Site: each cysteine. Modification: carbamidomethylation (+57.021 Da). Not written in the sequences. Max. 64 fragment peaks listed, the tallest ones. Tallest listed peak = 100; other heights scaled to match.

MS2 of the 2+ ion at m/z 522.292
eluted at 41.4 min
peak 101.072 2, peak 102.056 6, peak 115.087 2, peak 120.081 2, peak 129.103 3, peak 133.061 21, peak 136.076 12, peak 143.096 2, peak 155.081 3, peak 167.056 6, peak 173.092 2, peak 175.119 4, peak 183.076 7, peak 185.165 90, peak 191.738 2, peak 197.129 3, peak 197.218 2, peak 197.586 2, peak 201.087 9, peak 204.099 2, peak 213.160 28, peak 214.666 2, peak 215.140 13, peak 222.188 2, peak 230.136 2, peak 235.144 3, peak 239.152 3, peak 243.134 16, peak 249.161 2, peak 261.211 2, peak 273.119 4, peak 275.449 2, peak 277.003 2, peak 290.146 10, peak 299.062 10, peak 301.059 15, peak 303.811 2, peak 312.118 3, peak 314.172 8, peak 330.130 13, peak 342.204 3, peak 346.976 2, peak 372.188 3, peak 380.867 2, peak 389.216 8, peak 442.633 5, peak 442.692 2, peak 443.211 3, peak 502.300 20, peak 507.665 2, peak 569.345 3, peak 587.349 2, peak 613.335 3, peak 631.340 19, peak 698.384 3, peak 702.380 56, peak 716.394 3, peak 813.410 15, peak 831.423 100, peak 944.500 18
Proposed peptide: VLEAELVRD (confidence 0.99)
Modified residues: none; Elemental formula: C45H78N12O16; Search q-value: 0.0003; Measured neutral mass: 1042.569 Da; Order taken from the database: R8-D9
Ion assignments: 831.423 is y7; 185.165 is a2; 702.380 is y6; 213.160 is b2; 502.300 is y4; 631.340 is y5; 944.500 is y8; 243.134 is int(LE); 813.410 is y7-H2O; 330.130 is int(EAE); 215.140 is int(LE-CO); 290.146 is y2; 201.087 is int(EA); 314.172 is int(LEA); 389.216 is y3; 183.076 is int(EA-H2O); 102.056 is imm. E; 273.119 is y2-NH3; 372.188 is y3-NH3; 613.335 is y5-H2O; 312.118 is int(EAE-H2O); 342.204 is b3; 173.092 is int(EA-CO)

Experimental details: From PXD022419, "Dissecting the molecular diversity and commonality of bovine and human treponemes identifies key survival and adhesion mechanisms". Recorded for this sample: material: cell pellet. Proteins were cut into peptides with trypsin. Which instrument? Q Exactive.